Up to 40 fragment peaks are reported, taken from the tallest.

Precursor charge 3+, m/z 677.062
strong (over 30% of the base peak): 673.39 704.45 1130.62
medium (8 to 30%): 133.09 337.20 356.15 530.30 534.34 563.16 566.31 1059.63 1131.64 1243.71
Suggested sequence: LGLLHGIPEEALLPASLASK
Confidence: 0.90
PTMs: none
Theoretical neutral mass: 2028.1619 Da
Matched intensity: 79%
Bonds covered: 6 of 19
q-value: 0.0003
Protein: DNA, SC113 (AO090113000146, Q2U5H0)
Residues: 335-354
Species: Aspergillus oryzae
Observed mass: 2028.164 Da
Order not shown by the fragments: L1-H5, G6-I7, P8-E10, P14-K20
Fragment assignments:
y7++	337.20
internal-PEE	356.15
b10++	530.30
b5	534.34
y7	673.39
b7	704.45
b11	1130.62
b12	1243.71

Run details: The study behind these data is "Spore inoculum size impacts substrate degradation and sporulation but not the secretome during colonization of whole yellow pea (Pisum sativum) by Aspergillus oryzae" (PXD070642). The study covers Lathyrus oleraceus and Aspergillus oryzae RIB40. The study asks how spore inoculum size affects solid-state fermentation of whole yellow pea by Aspergillus oryzae, grown for 7 days. Aqueous extracts of colonized peas from different inoculum sizes were compared by secretome proteomics, alongside enzyme assays, colonization, biomass loss and sporulation. Conditions of this sample: material: aqueous extract of colonized pea; time: 7 days; medium: whole yellow pea (solid-state fermentation). Proteins were subjected to digestion with trypsin. MS instrument: Orbitrap Exploris 480.